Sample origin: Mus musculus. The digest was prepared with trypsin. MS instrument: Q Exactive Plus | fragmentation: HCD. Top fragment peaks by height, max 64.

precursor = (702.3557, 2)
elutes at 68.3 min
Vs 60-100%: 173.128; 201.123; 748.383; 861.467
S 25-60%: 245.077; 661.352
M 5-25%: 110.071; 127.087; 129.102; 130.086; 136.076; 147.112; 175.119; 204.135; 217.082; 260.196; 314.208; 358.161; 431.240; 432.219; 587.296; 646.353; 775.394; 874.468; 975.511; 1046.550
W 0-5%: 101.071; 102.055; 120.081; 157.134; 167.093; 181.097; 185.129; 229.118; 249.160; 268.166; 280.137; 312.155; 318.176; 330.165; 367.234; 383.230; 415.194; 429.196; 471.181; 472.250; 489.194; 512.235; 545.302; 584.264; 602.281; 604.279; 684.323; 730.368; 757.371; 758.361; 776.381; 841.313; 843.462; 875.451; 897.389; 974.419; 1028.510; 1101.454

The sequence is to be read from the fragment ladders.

A precursor at m/z 702.3557 with charge 2+ means a neutral mass of 1402.697 Da.

y ladder from the C-terminus, baseline water + proton = 19.018:
y1 147.112: +128.094 = K
y2 204.135: +57.023 = G
y3 318.176: +114.041 = N
y4 432.219: +114.043 = N
y5 545.302: +113.083 = L/I
y6 646.353: +101.051 = T
y7 775.394: +129.041 = E
y8 874.468: +99.074 = V
y9 975.511: +101.043 = T
y10 1046.550: +71.039 = A
How far from the last y ion to MH+? 357.15 = a gap (residues unknown)

Start at 1.007 (a proton) and follow the b series from the N-terminus:
b2 245.077: +244.070 = maybe D + E, or M(+15.99) + P; order not shown
b3 358.161: +113.084 = L/I
b4 429.196: +71.035 = A
b 758.361: +329.165 = a gap (residues unknown)

That gives <gap 244.070>LATVETLNNGK; these steps do not settle the rest. L stands for leucine or isoleucine, which have the same mass.

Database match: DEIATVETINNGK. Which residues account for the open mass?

- DE: calculated 244.070, observed 244.070
The peptide's calculated mass is 1402.694 Da.

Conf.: 0.99
Marked peaks: [(147.11, "y1"), (204.14, "y2"), (318.18, "y3"), (432.22, "y4"), (545.30, "y5"), (646.35, "y6"), (775.39, "y7"), (874.47, "y8"), (975.51, "y9"), (1046.55, "y10"), (245.08, "b2"), (358.16, "b3"), (429.20, "b4"), (758.36, "b7"), (129.10, "y1-H2O"), (130.09, "y1-NH3"), (415.19, "y4-NH3"), (512.24, "b5-H2O"), (217.08, "a2"), (330.17, "a3"), (102.06, "imm(E)")]